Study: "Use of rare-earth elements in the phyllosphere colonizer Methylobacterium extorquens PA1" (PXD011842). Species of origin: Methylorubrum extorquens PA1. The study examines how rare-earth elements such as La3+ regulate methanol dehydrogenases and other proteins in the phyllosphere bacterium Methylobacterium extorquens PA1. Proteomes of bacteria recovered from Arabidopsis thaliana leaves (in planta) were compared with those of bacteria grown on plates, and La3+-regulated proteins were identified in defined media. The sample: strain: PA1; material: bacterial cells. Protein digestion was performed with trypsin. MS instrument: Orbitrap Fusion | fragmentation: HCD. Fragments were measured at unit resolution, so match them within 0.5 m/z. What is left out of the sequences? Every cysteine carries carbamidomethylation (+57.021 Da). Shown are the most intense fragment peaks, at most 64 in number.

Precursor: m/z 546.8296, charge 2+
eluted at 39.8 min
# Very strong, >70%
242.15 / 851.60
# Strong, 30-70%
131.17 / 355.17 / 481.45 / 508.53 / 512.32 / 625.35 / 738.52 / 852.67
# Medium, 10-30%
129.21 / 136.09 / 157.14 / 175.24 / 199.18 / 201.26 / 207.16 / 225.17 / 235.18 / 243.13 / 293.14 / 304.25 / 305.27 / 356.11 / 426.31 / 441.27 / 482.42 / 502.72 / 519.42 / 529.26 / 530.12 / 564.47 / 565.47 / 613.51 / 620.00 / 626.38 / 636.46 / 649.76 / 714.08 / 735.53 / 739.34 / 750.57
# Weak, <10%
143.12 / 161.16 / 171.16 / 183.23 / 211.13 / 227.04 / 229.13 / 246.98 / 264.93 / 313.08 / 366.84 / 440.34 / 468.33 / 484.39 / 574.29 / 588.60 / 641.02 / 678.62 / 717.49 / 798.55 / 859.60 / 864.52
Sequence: LQLILAHER (secure)
PTMs: none; Elemental formula: C49H85N15O13; Mass error: -0.4 ppm; Share of listed intensity explained: 46%; Source protein: Cell division topological specificity factor (minE, A9W265); Position in protein: 20-28; Residues whose order the peaks leave open: L1-Q2
Peaks accounted for: 157.14 = y_1-18; 175.24 = y_1; 225.17 = b_2-17; 242.15 = b_2; 304.25 = y_2; 355.17 = b_3; 356.11 = b_3 isotope; 426.31 = y_7^2+; 441.27 = y_3; 468.33 = b_4; 512.32 = y_4; 564.47 = b_5-17; 625.35 = y_5; 626.38 = y_5 isotope; 738.52 = y_6; 739.34 = y_6 isotope; 851.60 = y_7; 852.67 = y_7 isotope